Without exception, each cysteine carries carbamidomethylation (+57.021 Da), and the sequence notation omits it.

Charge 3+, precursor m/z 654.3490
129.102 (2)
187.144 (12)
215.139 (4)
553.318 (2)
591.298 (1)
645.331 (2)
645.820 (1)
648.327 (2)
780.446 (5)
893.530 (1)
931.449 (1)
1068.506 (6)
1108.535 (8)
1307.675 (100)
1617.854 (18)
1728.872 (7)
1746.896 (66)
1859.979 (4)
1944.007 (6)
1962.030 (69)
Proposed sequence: TIEGSGRTEHINIHQLR (confident, 99%)
PTMs: none
Formula: C82H137N29O27
Calculated monoisotopic mass: 1960.0239 Da
Matched intensity: 40%
Cleavages seen: 7 of 16
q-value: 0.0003
Source protein: Hematopoietic lineage cell-specific protein (Hcls1, P49710)
Taxon: Mus musculus
Residues whose order the peaks leave open: G4-E9, N12-I13, H14-R17
Peaks accounted for: 553.318: y4; 780.446: y6; 893.530: y7; 1617.854: y14; 1746.896: y15; 1859.979: y16; 215.139: b2; 931.449: b9; 1068.506: b10; 591.298: b11++; 1728.872: y15-H2O; 187.144: a2

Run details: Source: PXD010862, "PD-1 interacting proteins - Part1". The sample was taken from Mus musculus. Sample details: material: CD4+ effector T cells; extract: Strep-Tactin affinity purification of PD-1 complexes. Cleavage enzyme: trypsin. Measurements were performed with Orbitrap Fusion Lumos as the instrument. Multiply charged fragments may be listed at their singly charged m/z, since the data were charge-deconvoluted.